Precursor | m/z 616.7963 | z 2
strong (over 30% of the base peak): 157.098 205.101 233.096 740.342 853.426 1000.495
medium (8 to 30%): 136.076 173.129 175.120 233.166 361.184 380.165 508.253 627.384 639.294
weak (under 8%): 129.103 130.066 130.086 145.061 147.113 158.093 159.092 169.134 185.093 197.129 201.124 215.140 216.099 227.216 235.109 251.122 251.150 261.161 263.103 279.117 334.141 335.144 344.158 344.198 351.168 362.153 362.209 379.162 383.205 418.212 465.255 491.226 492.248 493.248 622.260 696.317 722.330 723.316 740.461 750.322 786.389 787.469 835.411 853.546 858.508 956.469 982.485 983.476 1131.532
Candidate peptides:
1. TMFLTMFGER (99%)
Formula: C55H85N13O15S2
Monoisotopic mass: 1231.5730 Da
Neutral mass: 1231.578 Da
Cleavage: one end was not made by the enzyme
Order not fixed by the main ion series: G8-E9
Fragment ions: y1-NH3 at 158.09; y1 at 175.12; LT-H2O internal at 197.13; a2 at 205.10; LT internal at 215.14; b2 at 233.10; FL-CO internal at 233.17; MF-CO internal at 251.12; FL internal at 261.16; MF internal at 279.12; FGE internal at 334.14; y3-NH3 at 344.16; FLT-H2O internal at 344.20; y3 at 361.18; b3-H2O at 362.15; FLT internal at 362.21; b3 at 380.17; y7-H2O(2+) at 418.21; a4 at 465.26; y4-NH3 at 491.23; b4 at 493.25; y4 at 508.25; y5 at 639.29; y6-H2O at 722.33; y6-NH3 at 723.32; y6 at 740.34; y7-H2O at 835.41; y7 at 853.43; y8-H2O at 982.49; y8-NH3 at 983.48; y8 at 1000.50; y9 at 1131.53

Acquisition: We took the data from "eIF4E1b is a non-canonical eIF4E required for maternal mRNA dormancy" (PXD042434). Organism(s): Danio rerio. The proteins were cleaved with trypsin. The method of fragmentation was HCD.